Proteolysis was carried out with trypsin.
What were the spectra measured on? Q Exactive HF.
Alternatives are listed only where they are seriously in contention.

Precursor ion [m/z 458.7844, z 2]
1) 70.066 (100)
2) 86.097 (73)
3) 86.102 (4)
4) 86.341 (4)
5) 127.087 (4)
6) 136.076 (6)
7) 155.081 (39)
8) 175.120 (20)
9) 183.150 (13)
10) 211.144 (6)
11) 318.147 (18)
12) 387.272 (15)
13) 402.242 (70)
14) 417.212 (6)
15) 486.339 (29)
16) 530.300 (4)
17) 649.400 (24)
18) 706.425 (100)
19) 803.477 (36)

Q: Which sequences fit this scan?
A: IPGYVLVR
ID confidence: secure, 99%
Not ruled out: none

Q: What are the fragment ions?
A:
ion	m/z
imm(P)	70.066
imm(L/I)	86.097
PG-CO internal	127.087
imm(Y)	136.076
PG internal	155.081
y1	175.120
a2	183.150
b2	211.144
PGY internal	318.147
y3	387.272
y7^2	402.242
PGYV internal	417.212
y4	486.339
b5	530.300
y5	649.400
y6	706.425
y7	803.477